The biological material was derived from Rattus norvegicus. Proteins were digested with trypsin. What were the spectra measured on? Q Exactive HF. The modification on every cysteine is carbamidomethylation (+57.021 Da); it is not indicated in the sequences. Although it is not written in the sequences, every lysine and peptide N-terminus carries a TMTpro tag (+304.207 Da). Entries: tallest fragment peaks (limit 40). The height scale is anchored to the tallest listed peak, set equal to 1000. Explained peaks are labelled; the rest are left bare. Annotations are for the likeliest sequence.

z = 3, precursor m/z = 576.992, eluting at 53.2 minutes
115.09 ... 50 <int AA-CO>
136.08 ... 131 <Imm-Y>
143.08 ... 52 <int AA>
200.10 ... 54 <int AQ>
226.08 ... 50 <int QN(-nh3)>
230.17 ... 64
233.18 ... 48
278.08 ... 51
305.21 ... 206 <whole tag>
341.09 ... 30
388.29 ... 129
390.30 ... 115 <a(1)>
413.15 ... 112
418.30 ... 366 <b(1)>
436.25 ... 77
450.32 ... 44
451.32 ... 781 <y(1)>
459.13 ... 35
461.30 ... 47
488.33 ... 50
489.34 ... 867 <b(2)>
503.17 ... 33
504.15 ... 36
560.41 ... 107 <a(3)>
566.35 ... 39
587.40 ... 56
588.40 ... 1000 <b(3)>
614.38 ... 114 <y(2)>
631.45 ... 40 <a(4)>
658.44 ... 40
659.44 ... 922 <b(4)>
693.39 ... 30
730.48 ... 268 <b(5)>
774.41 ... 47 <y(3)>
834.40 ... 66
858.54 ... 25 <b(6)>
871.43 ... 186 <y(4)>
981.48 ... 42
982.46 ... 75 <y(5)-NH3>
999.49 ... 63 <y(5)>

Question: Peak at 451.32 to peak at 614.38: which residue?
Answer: The spacing comes out at 163.06. That corresponds to tyrosine (Y), residue mass 163.06.

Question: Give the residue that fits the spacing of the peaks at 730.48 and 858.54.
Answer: The match is glutamine (Q): gap 128.06, residue mass 128.06.

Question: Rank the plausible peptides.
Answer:
- IAVAAQN(-nh3)CYK (0.90)

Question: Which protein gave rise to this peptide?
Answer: Triosephosphate isomerase (Tpi1, P48500), residues 60 to 69; number of other genes with the same peptide: 3.

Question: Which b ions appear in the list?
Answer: b1, b2, b3, b4, b5 and b6.